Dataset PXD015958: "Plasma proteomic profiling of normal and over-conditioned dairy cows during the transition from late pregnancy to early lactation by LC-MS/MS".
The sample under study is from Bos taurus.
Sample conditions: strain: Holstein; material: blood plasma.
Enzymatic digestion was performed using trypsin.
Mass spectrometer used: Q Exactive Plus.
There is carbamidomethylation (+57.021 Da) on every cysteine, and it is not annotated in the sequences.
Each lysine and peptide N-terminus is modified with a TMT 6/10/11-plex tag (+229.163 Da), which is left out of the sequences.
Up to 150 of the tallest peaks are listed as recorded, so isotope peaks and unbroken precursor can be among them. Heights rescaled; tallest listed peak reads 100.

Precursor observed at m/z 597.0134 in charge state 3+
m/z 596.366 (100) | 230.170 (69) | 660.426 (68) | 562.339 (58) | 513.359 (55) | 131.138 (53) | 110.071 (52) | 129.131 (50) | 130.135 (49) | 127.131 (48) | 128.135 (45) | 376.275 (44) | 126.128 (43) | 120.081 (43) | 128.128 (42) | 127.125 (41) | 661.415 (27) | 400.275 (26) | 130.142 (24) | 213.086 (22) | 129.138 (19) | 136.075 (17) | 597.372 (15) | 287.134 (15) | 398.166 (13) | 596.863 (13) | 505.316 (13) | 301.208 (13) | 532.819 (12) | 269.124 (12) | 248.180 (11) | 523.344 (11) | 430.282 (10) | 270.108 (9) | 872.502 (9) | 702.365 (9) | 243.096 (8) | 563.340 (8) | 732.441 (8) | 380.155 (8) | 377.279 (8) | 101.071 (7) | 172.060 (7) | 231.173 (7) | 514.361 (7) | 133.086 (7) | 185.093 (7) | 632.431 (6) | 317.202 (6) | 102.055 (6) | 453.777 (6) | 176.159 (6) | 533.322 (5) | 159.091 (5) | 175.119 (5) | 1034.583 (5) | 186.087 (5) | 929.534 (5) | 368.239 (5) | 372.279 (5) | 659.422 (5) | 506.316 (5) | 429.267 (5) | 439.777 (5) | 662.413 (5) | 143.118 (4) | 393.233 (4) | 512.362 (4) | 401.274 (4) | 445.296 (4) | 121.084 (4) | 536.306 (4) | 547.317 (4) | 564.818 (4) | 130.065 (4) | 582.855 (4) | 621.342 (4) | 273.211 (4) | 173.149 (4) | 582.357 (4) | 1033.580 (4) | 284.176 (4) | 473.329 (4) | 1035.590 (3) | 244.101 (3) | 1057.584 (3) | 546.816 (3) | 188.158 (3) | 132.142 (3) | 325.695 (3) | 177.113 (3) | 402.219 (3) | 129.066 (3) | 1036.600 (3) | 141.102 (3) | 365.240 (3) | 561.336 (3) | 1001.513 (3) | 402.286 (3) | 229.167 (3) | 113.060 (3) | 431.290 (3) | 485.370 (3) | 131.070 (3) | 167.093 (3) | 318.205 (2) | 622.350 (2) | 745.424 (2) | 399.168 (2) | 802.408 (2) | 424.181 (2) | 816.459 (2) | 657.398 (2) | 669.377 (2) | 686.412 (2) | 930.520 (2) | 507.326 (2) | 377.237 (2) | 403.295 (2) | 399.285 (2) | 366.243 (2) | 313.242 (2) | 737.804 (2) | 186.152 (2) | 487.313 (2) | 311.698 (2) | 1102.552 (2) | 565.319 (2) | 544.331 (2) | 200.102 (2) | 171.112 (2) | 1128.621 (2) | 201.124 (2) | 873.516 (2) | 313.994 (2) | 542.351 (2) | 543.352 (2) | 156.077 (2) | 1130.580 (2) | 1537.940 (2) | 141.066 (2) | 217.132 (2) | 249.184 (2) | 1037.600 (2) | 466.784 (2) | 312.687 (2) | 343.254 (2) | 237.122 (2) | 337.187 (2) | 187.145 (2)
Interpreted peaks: y1 +K 376.275, y2 +E 505.316, y3 +G 562.339, y5 +AV 732.441, b1 +A 301.208, b2 +V 400.275, b3 +L 513.359, b4 +F 660.426, b6 +PD 872.502, b7 +G 929.534, b8 +Q 1057.584, b9 +A 1128.621, y3-18 544.331, a1 273.211, a2 372.279, a3 485.370, a4 632.431, AV-28 internal 143.118, AV internal 171.112, PD-28 internal 185.093, GQ internal 186.087, QA internal 200.102, PD internal 213.086, PDG internal 270.108, PDGQ internal 398.166, immonium Q 101.071, immonium E 102.055, immonium F 120.081, intact tag 230.170, reporter ion 126.128, reporter ion 127.125, reporter ion 127.131, reporter ion 128.128, reporter ion 128.135, reporter ion 129.131, reporter ion 129.138, reporter ion 130.135, reporter ion 130.142, reporter ion 131.138, immonium F 13C 121.084, reporter ion 13C 132.142, intact tag 13C 231.173, y1 13C 377.279, PDGQ internal 13C 399.168, b2 13C 401.274, y2 13C 506.316, b3 13C 514.361, y3 13C 563.340
Suggested sequence: AVLFPDGQAVGEK
Est. probability: 99%
Modified residues: only the fixed ones; Error: -0.2 ppm; Matched intensity: 62%; Backbone bonds with an ion: 11 of 12; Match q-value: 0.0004; Observed mass: 1788.018 Da; Residues the ladder does not order: P5-D6